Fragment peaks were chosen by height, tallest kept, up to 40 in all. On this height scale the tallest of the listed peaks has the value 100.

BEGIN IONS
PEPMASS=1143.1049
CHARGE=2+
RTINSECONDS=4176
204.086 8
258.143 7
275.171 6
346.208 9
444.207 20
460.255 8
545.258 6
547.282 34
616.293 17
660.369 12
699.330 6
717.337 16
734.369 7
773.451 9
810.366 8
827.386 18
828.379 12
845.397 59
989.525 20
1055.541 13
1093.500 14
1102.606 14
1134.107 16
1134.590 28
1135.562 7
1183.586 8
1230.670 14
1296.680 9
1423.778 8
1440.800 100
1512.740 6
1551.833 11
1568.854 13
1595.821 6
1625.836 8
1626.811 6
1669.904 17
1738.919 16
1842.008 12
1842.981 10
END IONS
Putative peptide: KEADTATQPIQLSELISNAQK
Conf.: almost certain
Molecular formula: C97H165N27O36 | Error: +1.8 ppm | Matched intensity: 89% | Cleavages seen: 15 of 20 | Protein's organism: Nasonia vitripennis | Neutral mass: 2284.195 Da | Order not shown by the fragments: K1-E2, A3-D4, P9-I10, S13-E14, Q20-K21
Annotation: 275.171 (y2); 346.208 (y3); 460.255 (y4); 547.282 (y5); 660.369 (y6); 773.451 (y7); 989.525 (y9); 1102.606 (y10); 1230.670 (y11); 1440.800 (y13); 1568.854 (y14); 1669.904 (y15); 1842.008 (y17); 258.143 (b2); 444.207 (b4); 545.258 (b5); 616.293 (b6); 717.337 (b7); 845.397 (b8); 1055.541 (b10); 1183.586 (b11); 1296.680 (b12); 1512.740 (b14); 1625.836 (b15); 1738.919 (b16); 1423.778 (y13-NH3); 1551.833 (y14-NH3); 699.330 (b7-H2O); 827.386 (b8-H2O); 828.379 (b8-NH3); 1134.107 (parent-H2O++); 1134.590 (parent-NH3++)

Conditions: The specimen is from Nasonia vitripennis. Proteolytic enzyme: trypsin. The instrument used was Q Exactive HF.